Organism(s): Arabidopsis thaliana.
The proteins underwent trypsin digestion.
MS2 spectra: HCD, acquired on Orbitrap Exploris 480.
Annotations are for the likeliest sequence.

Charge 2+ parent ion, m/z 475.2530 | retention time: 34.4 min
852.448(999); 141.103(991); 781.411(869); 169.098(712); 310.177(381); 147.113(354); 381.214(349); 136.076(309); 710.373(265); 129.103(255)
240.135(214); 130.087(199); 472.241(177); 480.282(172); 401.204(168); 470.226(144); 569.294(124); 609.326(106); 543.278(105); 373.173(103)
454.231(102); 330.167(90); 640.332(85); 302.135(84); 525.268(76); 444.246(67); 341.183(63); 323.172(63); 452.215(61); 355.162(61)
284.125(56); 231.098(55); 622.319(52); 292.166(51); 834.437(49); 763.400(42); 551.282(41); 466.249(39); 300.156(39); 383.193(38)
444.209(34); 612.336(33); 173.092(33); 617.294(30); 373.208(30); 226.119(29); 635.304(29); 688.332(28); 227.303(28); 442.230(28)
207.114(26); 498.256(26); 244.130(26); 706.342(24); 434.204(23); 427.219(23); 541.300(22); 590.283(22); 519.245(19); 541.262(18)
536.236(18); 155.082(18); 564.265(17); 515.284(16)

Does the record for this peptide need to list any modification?
No modification to report.

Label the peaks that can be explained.
y1 +K	147.113
y2 +Y	310.177
y3 +A	381.214
y4 +V	480.282
y5 +E	609.326
y6 +T	710.373
y7 +A	781.411
y8 +A	852.448
b2 +PA	169.098
b3 +A	240.135
b4 +T	341.183
b5 +E	470.226
b6 +V	569.294
b7 +A	640.332
y1-H2O	129.103
y1-NH3	130.087
y2-H2O	292.166
y7-H2O	763.400
y8-H2O	834.437
b4-H2O	323.172
b5-H2O	452.215
b6-H2O	551.282
b7-H2O	622.319
a2	141.103
a5	442.230
a6	541.300
a7	612.336
precursor-H2O 2+	466.249
internal AT-H2O	155.082
internal AT	173.092
internal AAT-H2O	226.119
internal TE	231.098
internal AAT	244.130
internal ATE-H2O	284.125
internal EVA	300.156
internal ATE	302.135
internal TEV	330.167
internal AATE	373.173
internal ATEV	401.204
imm Y	136.076

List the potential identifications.
  PAATEVAYK (firm)

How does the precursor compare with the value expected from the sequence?
Calculated m/z 475.2531 implies an error of -0.2 ppm.

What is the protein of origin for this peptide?
Methylcrotonoyl-CoA carboxylase subunit alpha, mitochondrial (MCCA, Q42523), residues 493 to 501 (not unique: other genes encoding it, 2).

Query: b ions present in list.
b2, b3, b4, b5, b6 and b7.